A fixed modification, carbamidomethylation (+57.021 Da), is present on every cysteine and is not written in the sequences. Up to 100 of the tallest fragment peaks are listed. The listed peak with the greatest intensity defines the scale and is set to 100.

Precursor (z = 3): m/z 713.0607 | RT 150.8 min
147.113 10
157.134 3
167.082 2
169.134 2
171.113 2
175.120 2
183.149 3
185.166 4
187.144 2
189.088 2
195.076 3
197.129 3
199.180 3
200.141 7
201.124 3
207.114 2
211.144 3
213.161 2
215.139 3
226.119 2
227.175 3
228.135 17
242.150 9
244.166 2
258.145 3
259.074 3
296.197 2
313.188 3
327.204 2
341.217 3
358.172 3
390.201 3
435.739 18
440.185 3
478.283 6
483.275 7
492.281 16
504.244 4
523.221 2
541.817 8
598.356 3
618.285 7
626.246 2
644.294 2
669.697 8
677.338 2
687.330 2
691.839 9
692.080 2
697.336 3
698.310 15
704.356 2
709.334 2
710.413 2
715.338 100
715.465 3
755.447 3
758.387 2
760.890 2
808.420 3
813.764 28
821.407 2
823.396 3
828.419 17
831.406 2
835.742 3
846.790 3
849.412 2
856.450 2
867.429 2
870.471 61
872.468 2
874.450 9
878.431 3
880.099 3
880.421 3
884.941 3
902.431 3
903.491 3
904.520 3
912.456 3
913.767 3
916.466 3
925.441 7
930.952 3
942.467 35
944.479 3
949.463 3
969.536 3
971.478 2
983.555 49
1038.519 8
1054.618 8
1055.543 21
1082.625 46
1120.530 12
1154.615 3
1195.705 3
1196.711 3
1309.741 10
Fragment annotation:
  147.113 y1
  390.201 y3
  504.244 y4
  618.285 y5
  715.338 y6
  358.172 y6^2
  828.419 y7
  942.467 y8
  1055.543 y9
  1154.615 y10
  227.175 b2
  755.447 b7
  870.471 b8
  435.739 b8^2
  983.555 b9
  492.281 b9^2
  1082.625 b10
  541.817 b10^2
  1195.705 b11
  598.356 b11^2
  1309.741 b12
  258.145 y2-H2O
  697.336 y6-H2O
  698.310 y6-NH3
  925.441 y8-NH3
  1038.519 y9-NH3
  483.275 b9-H2O^2
  199.180 a2
  183.149 internal-LP-CO
  185.166 internal-LV-CO
  200.141 internal-IN-CO
  201.124 internal-SI
  211.144 internal-LP
  213.161 internal-LV
  228.135 internal-IN
  327.204 internal-VIN
  341.217 internal-INL
  1196.711 b11 iso1
Sequences that fit: {"LIRDGSIDLVINLPNNNT[Formyl]K": "fairly high, 90%"}
Mods: formylation on T18 | Chemical formula: C92H157N27O31 | Explained intensity: 69% | Cleavages seen: 12 of 18 | Precursor neutral mass: 2136.160 Da | Residues whose order the peaks leave open: R3-I7, N17-T18

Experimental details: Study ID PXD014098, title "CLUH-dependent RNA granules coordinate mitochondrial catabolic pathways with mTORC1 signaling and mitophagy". The sample derives from Mus musculus. Conditions of this sample: material: primary hepatocytes; genotype: liver-specific Cluh knockout. Proteolysis: trypsin. The measurements used Q Exactive as the mass spectrometer and HCD for fragmentation.